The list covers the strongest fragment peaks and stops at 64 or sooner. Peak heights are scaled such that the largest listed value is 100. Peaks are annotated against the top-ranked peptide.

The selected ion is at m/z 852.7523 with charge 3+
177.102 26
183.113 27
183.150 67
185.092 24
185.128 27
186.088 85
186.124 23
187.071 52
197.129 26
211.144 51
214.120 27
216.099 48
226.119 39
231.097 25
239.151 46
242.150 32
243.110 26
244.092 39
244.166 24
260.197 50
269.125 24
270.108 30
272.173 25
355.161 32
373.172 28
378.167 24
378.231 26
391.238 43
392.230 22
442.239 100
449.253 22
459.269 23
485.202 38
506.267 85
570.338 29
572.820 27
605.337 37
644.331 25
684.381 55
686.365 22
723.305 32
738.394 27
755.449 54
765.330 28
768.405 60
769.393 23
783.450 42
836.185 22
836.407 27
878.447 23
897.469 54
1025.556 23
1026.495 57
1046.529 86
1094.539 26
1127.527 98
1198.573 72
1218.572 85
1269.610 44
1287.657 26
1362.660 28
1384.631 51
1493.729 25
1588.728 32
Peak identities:
ion	m/z
y2	260.197
y3	391.238
y4	506.267
y5	605.337
y6	768.405
y8	1026.495
y9	1127.527
y10	1198.573
y11	1269.610
y12	1384.631
y14	1588.728
b4	442.239
b5	570.338
b6	684.381
b7	783.450
b7++	392.230
b8++	449.253
b10	1025.556
b12	1287.657
b12++	644.331
b2-NH3	239.151
NA internal	186.088
NV-CO internal	186.124
AD internal	187.071
NV internal	214.120
TE internal	231.097
NAG internal	243.110
AATE internal	373.172
YVD internal	378.167
Interpretation: VRADKNVNAGFN(+0.98)AATEEYVDMIK
Match probability: 0.98
Elemental formula: C110H174N30O38S; Monoisotopic mass: 2555.2326 Da; Precursor mass error: +1.0 ppm; Share of listed intensity explained: 52%; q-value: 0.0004; Source protein: Chaperonin GroEL (groEL, A0A0K2G9S5); Residues: 467-489; Residues whose order the peaks leave open: V1-D4, I22-K23

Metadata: The sample comes from Nitrospira moscoviensis. Experimental condition: strain: M-1; genome: NZ_CP011801.1; material: cells; medium: NOB mineral salts medium with nitrite; setting: membrane bioreactor, steady state; extract: membrane protein fraction (DDM solubilised). Protein digestion was performed with trypsin. The instrument in this experiment was Q Exactive.